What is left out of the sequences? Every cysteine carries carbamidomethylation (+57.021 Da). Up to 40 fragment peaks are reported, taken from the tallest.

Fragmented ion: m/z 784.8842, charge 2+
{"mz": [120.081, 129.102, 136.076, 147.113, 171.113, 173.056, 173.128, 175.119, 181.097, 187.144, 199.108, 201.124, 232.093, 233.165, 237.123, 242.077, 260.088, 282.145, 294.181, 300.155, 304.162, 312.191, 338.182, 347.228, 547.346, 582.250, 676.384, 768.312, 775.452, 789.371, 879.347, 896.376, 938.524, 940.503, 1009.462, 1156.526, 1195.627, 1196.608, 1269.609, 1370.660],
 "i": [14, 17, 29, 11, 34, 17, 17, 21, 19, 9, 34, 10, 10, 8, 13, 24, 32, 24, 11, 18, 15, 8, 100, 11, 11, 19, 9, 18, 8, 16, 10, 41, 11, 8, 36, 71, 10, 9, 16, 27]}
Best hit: TPTLFIQADEDYR - almost certain
Modifications: none | Calculated monoisotopic mass: 1567.7518 Da | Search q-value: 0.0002 | From protein: Peptidase S9 prolyl oligopeptidase (TPE_0725, S6A342) | Location: 585-597
Fragment assignments: immonium F 120.081 | immonium Y 136.076 | a2 171.113 | y1 175.119 | b2-H2O 181.097 | b2 199.108 | b3-H2O 282.145 | internal-PTL-H2O 294.181 | b3 300.155 | internal-PTL 312.191 | y2 338.182 | y4 582.250 | y6 768.312 | y7-NH3 879.347 | y7 896.376 | y8 1009.462 | y9 1156.526 | y10 1269.609 | y11 1370.660

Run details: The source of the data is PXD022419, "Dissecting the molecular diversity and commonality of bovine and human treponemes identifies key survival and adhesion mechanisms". The sample: organism: Treponema pedis; material: cell pellet. The peptides result from digestion with trypsin. Instrument for these spectra: Q Exactive.